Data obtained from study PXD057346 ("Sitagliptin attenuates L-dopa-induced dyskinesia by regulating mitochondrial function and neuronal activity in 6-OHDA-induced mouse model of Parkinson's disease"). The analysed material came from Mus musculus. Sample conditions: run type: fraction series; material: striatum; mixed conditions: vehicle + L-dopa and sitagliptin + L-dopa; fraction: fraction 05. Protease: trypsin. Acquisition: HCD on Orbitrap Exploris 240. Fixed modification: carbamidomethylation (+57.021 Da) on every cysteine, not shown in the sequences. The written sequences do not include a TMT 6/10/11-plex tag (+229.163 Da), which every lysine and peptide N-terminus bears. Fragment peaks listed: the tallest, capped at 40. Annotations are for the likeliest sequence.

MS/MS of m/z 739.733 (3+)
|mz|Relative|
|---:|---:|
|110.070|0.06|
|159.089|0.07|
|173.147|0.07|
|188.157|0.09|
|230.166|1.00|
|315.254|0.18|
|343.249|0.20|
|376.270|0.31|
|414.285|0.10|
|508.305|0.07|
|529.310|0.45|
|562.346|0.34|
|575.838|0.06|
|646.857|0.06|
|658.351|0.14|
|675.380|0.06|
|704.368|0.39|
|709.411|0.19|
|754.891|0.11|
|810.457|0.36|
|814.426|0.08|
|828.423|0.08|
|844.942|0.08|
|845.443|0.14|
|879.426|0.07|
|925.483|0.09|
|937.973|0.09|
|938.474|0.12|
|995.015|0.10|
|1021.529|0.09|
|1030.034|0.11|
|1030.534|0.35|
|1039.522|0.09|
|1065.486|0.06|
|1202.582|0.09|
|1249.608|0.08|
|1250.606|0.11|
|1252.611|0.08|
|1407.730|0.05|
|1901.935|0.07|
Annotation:
376.270,y1
562.346,y2
709.411,y3
810.457,y4
925.483,y5
1039.522,y6
1202.582,y7
844.942,y9²⁺
937.973,y11²⁺
343.249,b1
414.285,b2
529.310,b3
658.351,b4
508.305,b5²⁺
646.857,b7²⁺
1407.730,b8
704.368,b8²⁺
754.891,b9²⁺
828.423,b10²⁺
315.254,a1
159.089,immonium W
230.166,cleaved tag
845.443,y9²⁺ M+1
938.474,y11²⁺ M+1
Plausible peptides: {"IADEKYNDTFWK": "very strong, 99%"}
Modified residues: only the fixed ones
Formula: C95[13C]12H160N19[15N]3O28
Bonds covered: 11 of 11
Neutral mass: 2216.177 Da